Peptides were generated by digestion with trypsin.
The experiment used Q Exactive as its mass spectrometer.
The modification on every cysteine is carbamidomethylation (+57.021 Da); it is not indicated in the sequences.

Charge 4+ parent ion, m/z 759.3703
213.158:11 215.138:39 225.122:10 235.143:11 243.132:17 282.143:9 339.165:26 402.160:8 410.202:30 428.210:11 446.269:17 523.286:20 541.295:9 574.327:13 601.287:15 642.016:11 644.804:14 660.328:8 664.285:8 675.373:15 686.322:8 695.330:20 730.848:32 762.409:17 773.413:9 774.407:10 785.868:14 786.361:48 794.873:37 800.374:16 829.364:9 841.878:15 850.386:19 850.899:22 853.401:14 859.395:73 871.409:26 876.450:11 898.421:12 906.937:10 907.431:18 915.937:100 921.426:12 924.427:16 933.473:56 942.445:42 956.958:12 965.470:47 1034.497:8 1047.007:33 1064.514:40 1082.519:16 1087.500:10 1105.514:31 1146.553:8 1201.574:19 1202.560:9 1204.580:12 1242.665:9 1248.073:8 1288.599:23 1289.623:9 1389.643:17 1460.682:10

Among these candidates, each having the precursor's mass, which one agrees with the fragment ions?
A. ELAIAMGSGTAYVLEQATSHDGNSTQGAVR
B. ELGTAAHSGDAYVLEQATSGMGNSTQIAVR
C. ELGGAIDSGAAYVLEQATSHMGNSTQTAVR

C fits best. Series b and y, matched ions: 3 for A, 1 for B and 30 for C.

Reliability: 0.99
Labelled peaks:
m/z 446.269: y4
m/z 574.327: y5
m/z 675.373: y6
m/z 762.409: y7
m/z 876.450: y8
m/z 933.473: y9
m/z 1064.514: y10
m/z 1201.574: y11
m/z 601.287: y11 2+
m/z 1288.599: y12
m/z 644.804: y12 2+
m/z 1389.643: y13
m/z 695.330: y13 2+
m/z 1460.682: y14
m/z 730.848: y14 2+
m/z 794.873: y15 2+
m/z 859.395: y16 2+
m/z 915.937: y17 2+
m/z 965.470: y18 2+
m/z 1047.007: y19 2+
m/z 1082.519: y20 2+
m/z 1146.553: y22 2+
m/z 243.132: b2
m/z 428.210: b5
m/z 541.295: b6
m/z 800.374: b9
m/z 871.409: b10
m/z 942.445: b11
m/z 1105.514: b12
m/z 1204.580: b13
m/z 686.322: y13-H2O 2+
m/z 785.868: y15-H2O 2+
m/z 786.361: y15-NH3 2+
m/z 850.386: y16-H2O 2+
m/z 906.937: y17-H2O 2+
m/z 907.431: y17-NH3 2+
m/z 956.958: y18-NH3 2+
m/z 225.122: b2-H2O
m/z 282.143: b3-H2O
m/z 339.165: b4-H2O
m/z 410.202: b5-H2O
m/z 523.286: b6-H2O
m/z 853.401: b10-H2O
m/z 924.427: b11-H2O
m/z 1087.500: b12-H2O
m/z 215.138: a2
m/z 213.158: int VL